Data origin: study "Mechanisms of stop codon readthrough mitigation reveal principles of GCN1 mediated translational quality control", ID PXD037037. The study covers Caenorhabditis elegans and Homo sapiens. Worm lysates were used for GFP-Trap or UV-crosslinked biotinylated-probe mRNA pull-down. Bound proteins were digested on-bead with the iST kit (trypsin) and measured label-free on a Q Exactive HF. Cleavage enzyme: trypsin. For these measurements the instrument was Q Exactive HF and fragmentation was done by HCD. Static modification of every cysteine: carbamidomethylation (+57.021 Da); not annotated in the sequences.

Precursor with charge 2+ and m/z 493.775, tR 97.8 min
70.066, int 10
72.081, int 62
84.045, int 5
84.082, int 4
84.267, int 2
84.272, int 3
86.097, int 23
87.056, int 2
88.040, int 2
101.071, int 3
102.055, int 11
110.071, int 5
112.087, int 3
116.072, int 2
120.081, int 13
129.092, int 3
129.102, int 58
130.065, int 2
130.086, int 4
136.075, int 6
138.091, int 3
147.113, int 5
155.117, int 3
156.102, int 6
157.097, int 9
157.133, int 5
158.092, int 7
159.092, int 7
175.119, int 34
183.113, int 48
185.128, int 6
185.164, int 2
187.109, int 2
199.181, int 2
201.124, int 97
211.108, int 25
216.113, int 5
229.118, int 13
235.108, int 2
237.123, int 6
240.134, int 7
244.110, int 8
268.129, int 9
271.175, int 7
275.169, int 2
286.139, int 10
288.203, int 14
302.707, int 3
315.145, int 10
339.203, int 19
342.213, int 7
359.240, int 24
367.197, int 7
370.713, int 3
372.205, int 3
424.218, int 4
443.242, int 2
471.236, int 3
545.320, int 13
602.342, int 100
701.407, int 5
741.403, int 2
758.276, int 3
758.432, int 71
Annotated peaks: y1 +R at 175.119, y2 +I at 288.203, y3 +A at 359.240, y4 +W at 545.320, y5 +G at 602.342, y6 +V at 701.407, y7 +G at 758.432, b2 +EV at 229.118, b3 +G at 286.139, y1-NH3 at 158.092, y2-NH3 at 271.175, y3-NH3 at 342.213, y7-NH3 at 741.403, b2-H2O at 211.108, b3-H2O at 268.129, b4-H2O at 367.197, b5-H2O at 424.218, a1 at 102.055, a2 at 201.124, int VG-CO at 129.102, int VG at 157.097, int AI-CO at 157.133, int AI at 185.128, int GW-CO at 216.113, int GW at 244.110, int GWA at 315.145, imm. V at 72.081, imm. E-H2O at 84.045, imm. L/I at 86.097, imm. R-NH3 at 112.087, imm. W at 159.092
Matches:
  EVGVGWAIR - secure, 99%
Calculated monoisotopic mass: 985.5345 Da; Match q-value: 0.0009; Precursor neutral mass: 985.535 Da; Residues the ladder does not order: E1-V2